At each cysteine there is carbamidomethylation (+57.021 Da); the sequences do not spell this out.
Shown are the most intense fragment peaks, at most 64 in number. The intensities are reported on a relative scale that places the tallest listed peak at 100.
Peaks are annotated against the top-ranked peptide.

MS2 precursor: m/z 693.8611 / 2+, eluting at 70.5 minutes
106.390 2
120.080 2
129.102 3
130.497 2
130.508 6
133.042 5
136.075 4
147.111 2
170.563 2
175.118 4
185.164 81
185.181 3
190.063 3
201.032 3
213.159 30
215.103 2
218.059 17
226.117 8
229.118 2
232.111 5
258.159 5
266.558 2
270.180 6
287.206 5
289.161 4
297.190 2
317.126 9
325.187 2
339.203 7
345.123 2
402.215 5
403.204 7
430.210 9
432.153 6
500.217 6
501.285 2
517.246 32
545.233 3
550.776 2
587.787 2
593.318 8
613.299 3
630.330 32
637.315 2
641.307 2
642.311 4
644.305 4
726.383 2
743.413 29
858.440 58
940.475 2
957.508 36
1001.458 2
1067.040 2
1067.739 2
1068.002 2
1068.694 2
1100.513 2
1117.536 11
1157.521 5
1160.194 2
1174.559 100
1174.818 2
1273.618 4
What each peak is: 175.118 = y1 +R, 289.161 = y2 +N, 403.204 = y3 +N, 517.246 = y4 +N, 630.330 = y5 +L, 743.413 = y6 +L, 858.440 = y7 +D, 957.508 = y8 +V, 1117.536 = y9 +C, 1174.559 = y10 +G, 587.787 = y10²⁺, 1273.618 = y11 +V, 637.315 = y11²⁺, 213.159 = b2 +LV, 270.180 = b3 +G, 430.210 = b4 +C, 644.305 = b6 +VD, 500.217 = y4-NH3, 613.299 = y5-NH3, 726.383 = y6-NH3, 940.475 = y8-NH3, 1100.513 = y9-NH3, 185.164 = a2, 402.215 = a4, 190.063 = int GC-CO, 215.103 = int VD, 218.059 = int GC, 229.118 = int DL, 317.126 = int VGC, 432.153 = int GCVD, 133.042 = imm. C(cam)
Assignment: LVGCVDLLNNNR (very high)
Modified residues: only the fixed ones
Theoretical neutral mass: 1385.7085 Da
Precursor mass error: -0.6 ppm
Matched intensity: 83%
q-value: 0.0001

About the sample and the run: Source organism: Marchantia polymorpha. Recorded for this sample: run type: fraction series; material: thallus with rhizoids; pooled conditions: Tak-1, Tak-2, Mpfer-1, Mpmri-1; extract: strong cation exchange fractionation; fraction: SCX fraction 7. For digestion, trypsin was used. Instrument: Q Exactive Plus (fragmentation by HCD).